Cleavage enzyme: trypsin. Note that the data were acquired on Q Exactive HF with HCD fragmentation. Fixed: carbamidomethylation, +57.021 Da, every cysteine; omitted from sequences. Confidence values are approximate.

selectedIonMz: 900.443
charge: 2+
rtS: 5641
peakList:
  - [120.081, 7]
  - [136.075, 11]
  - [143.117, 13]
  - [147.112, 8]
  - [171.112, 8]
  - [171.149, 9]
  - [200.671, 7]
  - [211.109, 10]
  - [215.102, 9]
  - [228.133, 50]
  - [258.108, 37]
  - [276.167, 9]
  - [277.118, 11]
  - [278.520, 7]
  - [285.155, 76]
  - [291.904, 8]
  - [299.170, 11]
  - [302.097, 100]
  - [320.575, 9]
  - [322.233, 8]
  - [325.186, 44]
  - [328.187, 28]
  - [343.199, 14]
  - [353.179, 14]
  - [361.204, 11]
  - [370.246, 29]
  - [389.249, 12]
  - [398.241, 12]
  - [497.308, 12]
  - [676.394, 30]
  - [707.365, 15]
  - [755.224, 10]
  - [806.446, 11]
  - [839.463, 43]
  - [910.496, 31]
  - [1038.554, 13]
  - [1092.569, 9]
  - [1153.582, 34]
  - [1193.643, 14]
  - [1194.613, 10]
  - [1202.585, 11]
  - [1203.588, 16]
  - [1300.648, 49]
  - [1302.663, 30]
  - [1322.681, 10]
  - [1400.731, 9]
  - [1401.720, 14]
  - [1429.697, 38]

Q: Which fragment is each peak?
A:
276.167: y2+ +TR
389.249: y3+ +L
676.394: y6+ +TSV
839.463: y7+ +Y
910.496: y8+ +A
1038.554: y9+ +Q
1153.582: y10+ +D
1300.648: y11+ +F
1429.697: y12+ +E
258.108: b3+ +EAG
353.179: b4-H2O+
120.081: Imm-F
136.075: Imm-Y

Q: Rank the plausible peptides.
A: EAGIEFDQAYTSVLTR, confident, 99%
Probably mixed in: VQGIVVEQLDVDAADVK (2+, m/z 899.48): y1+ 147.112, b2+ 228.133, b3+ 285.155, y3+ 361.204, b4+ 398.241, b5+ 497.308, y11+ 1202.585, y13+ 1400.731